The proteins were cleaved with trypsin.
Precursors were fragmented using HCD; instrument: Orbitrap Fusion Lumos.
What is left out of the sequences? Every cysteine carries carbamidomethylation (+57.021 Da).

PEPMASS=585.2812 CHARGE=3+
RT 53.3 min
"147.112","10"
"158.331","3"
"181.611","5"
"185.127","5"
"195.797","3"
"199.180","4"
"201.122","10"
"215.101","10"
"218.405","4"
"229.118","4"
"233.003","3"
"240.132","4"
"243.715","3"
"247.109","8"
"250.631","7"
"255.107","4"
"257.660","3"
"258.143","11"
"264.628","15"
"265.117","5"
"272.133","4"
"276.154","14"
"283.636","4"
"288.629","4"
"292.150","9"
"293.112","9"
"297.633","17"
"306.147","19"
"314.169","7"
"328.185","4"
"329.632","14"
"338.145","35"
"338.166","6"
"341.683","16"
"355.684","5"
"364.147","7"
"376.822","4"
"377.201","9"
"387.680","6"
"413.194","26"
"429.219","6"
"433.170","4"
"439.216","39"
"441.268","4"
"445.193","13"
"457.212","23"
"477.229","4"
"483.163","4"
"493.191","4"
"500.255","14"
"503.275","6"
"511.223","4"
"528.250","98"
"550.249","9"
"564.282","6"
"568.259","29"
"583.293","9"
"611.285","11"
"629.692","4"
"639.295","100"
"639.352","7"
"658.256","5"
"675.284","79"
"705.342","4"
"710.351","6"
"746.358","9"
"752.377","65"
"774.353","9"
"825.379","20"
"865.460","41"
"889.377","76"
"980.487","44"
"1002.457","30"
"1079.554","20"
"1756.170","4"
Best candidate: DRGQAM[+15.9949]VDLLAEYEK
Probability correct: 99%
Calculated mass: 1752.8353 Da; Precursor error: -7.7 ppm; Observed mass: 1752.822 Da; Order taken from the database: D1-R2, G3-Q4
What each peak is:
y1+: 147.112
y2+: 276.154
y3+: 439.216
y4+: 568.259
y5+: 639.295
y6+: 752.377
y7+: 865.460
y8+: 980.487
y9+: 1079.554
b2+: 272.133
b4+: 457.212
b5+: 528.250
b5++: 264.628
b6+: 675.284
b6++: 338.145
b7+: 774.353
b7++: 387.680
b8+: 889.377
b8++: 445.193
b9+: 1002.457
y2-H2O+: 258.143
y4-H2O+: 550.249
b2-NH3+: 255.107
b5-NH3+: 511.223
b6-CH4SO+: 611.285
b6-NH3+: 658.256
b6-NH3++: 329.632
b7-CH4SO+: 710.351
b8-CH4SO+: 825.379
a4+: 429.219
a5+: 500.255
a7+: 746.358
int. LA: 185.127
int. DL-CO: 201.122
int. VD: 215.101
int. DL: 229.118
int. M[+15.9949]V: 247.109
int. EY-CO: 265.117
int. EY: 293.112
int. LAE: 314.169
int. VDL: 328.185
int. AEY: 364.147
int. AM[+15.9949]VD: 433.170
int. VDLL: 441.268
int. LAEY: 477.229
int. AEYE: 493.191